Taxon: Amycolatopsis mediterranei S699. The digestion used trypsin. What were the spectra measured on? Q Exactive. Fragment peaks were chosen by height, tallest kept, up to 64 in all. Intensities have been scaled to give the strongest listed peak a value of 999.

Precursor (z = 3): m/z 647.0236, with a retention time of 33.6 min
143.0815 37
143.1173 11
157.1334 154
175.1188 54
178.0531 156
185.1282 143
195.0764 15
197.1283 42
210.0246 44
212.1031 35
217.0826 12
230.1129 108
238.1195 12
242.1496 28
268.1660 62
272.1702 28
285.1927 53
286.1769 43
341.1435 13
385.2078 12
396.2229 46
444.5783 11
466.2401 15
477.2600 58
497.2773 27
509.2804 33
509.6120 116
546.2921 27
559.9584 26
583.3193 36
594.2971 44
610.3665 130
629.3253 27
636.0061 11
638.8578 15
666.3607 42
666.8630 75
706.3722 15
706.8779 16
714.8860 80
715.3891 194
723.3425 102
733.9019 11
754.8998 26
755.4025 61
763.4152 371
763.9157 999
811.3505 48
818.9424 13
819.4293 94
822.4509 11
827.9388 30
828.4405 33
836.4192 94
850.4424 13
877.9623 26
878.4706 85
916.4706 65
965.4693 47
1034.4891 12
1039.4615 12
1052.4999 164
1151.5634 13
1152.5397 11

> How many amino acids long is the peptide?
The peptide is 17 residues long.

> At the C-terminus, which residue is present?
R (arginine).

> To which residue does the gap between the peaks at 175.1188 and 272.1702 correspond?
The gap is 97.0514, which matches proline (P), residue mass 97.0528.

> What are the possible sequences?
ALTQPPPQQRPDLPQPR - 0.99

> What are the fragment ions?
157.1334 = a2, 175.1188 = y1, 185.1282 = b2, 268.1660 = b3-H2O, 272.1702 = y2, 286.1769 = b3, 396.2229 = b4-H2O, 497.2773 = y4, 610.3665 = y5, 666.3607 = y11++, 706.3722 = y12-NH3++, 706.8779 = y12-NH3++ 13C, 714.8860 = y12++, 754.8998 = y13-NH3++, 763.4152 = y13++, 818.9424 = y14-NH3++, 822.4509 = y7, 877.9623 = y15++
Probable co-eluting peptide: AAVSEIEQYQR/2 at m/z 647.33, with 143.0815 = b2, 242.1496 = b3, 466.2401 = y3, 594.2971 = y4, 723.3425 = y5, 836.4192 = y6, 965.4693 = y7, 1052.4999 = y8, 1151.5634 = y9